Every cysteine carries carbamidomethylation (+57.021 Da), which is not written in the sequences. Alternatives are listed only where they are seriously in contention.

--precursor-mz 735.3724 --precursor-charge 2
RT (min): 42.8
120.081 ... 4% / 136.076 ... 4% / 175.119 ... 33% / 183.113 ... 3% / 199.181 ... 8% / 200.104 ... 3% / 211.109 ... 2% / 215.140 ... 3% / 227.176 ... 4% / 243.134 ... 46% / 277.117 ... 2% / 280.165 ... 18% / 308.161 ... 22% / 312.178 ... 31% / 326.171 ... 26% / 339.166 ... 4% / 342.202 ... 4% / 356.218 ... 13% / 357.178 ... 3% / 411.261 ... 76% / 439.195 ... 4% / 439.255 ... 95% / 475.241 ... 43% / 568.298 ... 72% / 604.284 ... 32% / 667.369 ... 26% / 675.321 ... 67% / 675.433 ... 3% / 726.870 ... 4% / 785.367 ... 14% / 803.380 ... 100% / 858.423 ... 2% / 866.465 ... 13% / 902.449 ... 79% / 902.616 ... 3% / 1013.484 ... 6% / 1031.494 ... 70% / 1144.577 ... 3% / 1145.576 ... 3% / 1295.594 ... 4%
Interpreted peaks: 175.119: y1 +R, 312.178: y2 +H, 475.241: y3 +Y, 604.284: y4 +E, 675.321: y5 +A, 803.380: y6 +Q, 902.449: y7 +V, 1031.494: y8 +E, 1144.577: y9 +I, 326.171: b3 +[-17.0265]-QTL, 439.255: b4 +I, 568.298: b5 +E, 667.369: b6 +V, 866.465: b8 +QA, 785.367: y6-18, 1013.484: y8-18, 308.161: b3-18, 411.261: a4, 199.181: LI-28 internal, 200.104: QA internal, 215.140: TL internal, 227.176: LI internal, 243.134: IE internal, 339.166: EVQ-18 internal, 342.202: IEV internal, 356.218: LIE internal, 357.178: EVQ internal, 136.076: Imm-Y, 1145.576: y9 iso1
Shortlist:
#1 [-17.0265]-QTLIEVQAEYHR [0.99]
Elemental formula: C65H100N18O21 | Share of listed intensity explained: 95% | Backbone bonds with an ion: 9 of 11 | Protein: Rho GTPase-activating protein 44 (ARHGAP44, Q17R89) | Location: 216-227 | Neutral mass: 1468.730 Da | Order not shown by the fragments: Q1-L3

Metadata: The sample comes from Homo sapiens. Fragmented by HCD.